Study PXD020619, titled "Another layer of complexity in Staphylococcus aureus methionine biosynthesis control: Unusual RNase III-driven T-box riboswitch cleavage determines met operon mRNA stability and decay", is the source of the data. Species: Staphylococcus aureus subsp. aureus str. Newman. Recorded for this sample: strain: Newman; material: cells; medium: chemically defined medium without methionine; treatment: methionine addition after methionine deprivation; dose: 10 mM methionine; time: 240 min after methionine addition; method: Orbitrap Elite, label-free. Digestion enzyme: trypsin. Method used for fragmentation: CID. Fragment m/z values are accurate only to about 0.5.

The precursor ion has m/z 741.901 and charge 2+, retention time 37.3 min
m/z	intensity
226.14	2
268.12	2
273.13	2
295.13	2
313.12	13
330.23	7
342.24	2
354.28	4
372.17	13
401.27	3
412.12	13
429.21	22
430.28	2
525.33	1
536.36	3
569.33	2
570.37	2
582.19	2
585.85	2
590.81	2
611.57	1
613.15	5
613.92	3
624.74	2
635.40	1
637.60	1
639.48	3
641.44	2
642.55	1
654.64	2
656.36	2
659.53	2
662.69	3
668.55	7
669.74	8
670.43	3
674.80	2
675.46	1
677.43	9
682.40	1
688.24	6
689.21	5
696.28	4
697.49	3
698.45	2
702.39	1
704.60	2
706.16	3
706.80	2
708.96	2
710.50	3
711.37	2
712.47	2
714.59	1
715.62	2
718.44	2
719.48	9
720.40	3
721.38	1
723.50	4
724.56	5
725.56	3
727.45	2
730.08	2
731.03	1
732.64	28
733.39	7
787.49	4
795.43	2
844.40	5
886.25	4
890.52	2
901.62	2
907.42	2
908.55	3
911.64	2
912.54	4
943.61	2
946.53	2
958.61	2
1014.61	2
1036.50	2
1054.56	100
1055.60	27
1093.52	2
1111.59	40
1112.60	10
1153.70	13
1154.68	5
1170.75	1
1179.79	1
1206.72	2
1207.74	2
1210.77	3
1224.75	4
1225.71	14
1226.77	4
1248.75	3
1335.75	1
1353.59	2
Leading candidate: [Carbamidomethyl]-SGKVPAVVYGYGTK (25%) or other (75%)
Measured neutral mass: 1481.787 Da
Annotated peaks: b3-NH3 = 313.12, b3 = 330.23, a4 = 401.27, b4-NH3 = 412.12, b4 = 429.21, b4 M+1 = 430.28, y6 = 688.24, b7 = 696.28, prec-H2O^2+ = 732.64, y7 = 787.49, b8 = 795.43, b9 = 958.61, y10-H2O = 1036.50, y10 = 1054.56, y10 M+1 = 1055.60, y11 = 1153.70, y11 M+1 = 1154.68